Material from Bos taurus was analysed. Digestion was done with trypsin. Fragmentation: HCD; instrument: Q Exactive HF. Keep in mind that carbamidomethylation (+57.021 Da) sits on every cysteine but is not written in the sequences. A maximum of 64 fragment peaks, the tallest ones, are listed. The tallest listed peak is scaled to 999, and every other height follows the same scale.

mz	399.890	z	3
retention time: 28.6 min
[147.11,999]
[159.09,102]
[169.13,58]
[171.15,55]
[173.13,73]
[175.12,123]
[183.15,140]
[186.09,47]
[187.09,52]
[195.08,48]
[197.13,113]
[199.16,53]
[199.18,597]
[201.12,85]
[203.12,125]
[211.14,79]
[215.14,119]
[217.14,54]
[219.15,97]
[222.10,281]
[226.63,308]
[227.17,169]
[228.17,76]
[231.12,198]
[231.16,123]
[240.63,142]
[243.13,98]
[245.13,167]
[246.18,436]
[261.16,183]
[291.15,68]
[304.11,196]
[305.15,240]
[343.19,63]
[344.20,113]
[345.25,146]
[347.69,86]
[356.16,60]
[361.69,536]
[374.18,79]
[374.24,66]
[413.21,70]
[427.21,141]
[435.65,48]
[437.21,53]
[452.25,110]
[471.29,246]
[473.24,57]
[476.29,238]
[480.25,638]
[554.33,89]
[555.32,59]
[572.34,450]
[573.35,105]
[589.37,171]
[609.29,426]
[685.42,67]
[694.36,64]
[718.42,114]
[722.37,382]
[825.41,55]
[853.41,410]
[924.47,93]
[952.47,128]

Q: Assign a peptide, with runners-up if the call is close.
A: RWHELMVVK - very strong, 99%

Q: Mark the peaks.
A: 147.11: y1; 159.09: imm. W; 173.13: y3++; 203.12: internal MV-CO; 215.14: internal EL-CO; 217.14: internal LM-CO; 228.17: y2-H2O; 231.12: internal MV; 240.63: b3++; 243.13: internal EL; 245.13: internal LM; 246.18: y2; 305.15: b4++; 343.19: b2; 344.20: internal LMV; 345.25: y3; 356.16: internal ELM-H2O; 361.69: b5++; 374.18: internal ELM; 427.21: b6++; 452.25: a3; 473.24: internal ELMV; 476.29: y4; 480.25: b3; 589.37: y5; 609.29: b4; 718.42: y6; 722.37: b5; 853.41: b6

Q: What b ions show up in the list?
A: b2, b3, b4, b5 and b6.

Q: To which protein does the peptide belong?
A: Acid ceramidase (ASAH1, Q17QB3), residues 61 to 69.

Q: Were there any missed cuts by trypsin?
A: missed=1; after R1.

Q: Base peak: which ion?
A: m/z 147.11 is assigned as y1, that is, the last residue (K), charge 1+.